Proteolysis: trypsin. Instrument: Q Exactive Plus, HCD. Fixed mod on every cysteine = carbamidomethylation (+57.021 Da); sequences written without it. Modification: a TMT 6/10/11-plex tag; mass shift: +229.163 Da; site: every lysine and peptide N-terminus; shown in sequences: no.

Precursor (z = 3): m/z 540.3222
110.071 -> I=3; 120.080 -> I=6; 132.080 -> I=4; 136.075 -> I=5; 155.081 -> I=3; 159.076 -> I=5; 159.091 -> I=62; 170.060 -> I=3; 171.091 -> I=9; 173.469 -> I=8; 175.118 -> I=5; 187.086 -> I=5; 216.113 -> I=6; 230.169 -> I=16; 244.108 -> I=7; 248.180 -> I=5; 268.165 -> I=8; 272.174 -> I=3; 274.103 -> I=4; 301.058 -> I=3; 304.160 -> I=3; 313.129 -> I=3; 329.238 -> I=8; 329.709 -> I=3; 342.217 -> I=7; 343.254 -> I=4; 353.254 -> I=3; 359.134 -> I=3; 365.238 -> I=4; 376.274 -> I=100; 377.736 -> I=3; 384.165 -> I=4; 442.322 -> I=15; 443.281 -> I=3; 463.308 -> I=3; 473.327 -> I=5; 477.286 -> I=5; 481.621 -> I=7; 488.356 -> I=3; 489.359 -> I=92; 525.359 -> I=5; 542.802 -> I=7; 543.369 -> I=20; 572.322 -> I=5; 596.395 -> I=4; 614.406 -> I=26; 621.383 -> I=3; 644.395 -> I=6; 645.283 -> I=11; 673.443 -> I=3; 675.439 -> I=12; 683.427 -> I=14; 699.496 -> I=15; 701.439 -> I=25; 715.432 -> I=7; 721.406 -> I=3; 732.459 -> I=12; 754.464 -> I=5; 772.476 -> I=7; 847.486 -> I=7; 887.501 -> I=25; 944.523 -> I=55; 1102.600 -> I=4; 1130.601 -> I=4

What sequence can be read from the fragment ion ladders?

The neutral mass calculated from the precursor m/z 540.3222 and charge 3+ is 1617.945 Da.

y series, read from the C-terminus, beginning at water plus a proton (19.018):
y1 376.274: +357.256 = K(+229.16)
y2 489.359: +113.085 = L/I
y3 675.439: +186.080 = W
y4 732.459: +57.020 = G
y5 847.486: +115.027 = D
Last y ion to whole peptide (MH+): 771.47 = a gap, not read here

We read the b series from the N-terminus, starting from a proton (1.007):
b1 329.238: +328.231 = V with the terminal +229.16
b2 442.322: +113.084 = L/I
b3 543.369: +101.047 = T
b4 614.406: +71.037 = A
b5 701.439: +87.033 = S
b6 772.476: +71.037 = A
b7 887.501: +115.025 = D
b8 944.523: +57.022 = G
b9 1130.601: +186.078 = W
Whole peptide (MH+, less water) minus the last b ion: 470.34 = maybe K(+229.16) + L/I; order not shown

Peptide: VLTASADGWIK | calculated mass: 1617.950 Da. Note that the steps do not separate L from I.

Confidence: 99%
Fragment annotation: internal AS = 159.076 | imm(W) = 159.091 | internal GW-CO = 216.113 | intact tag = 230.169 | internal GW = 244.108 | internal SAD = 274.103 | b1 = 329.238 | y3-NH3^2 = 329.709 | internal DGW = 359.134 | y1 = 376.274 | b2 = 442.322 | y2 = 489.359 | b3-H2O = 525.359 | b3 = 543.369 | b4-H2O = 596.395 | b4 = 614.406 | a5 = 673.443 | y3 = 675.439 | b5-H2O = 683.427 | b5 = 701.439 | y4-NH3 = 715.432 | y4 = 732.459 | b6-H2O = 754.464 | b6 = 772.476 | y5 = 847.486 | b7 = 887.501 | b8 = 944.523 | a9 = 1102.600 | b9 = 1130.601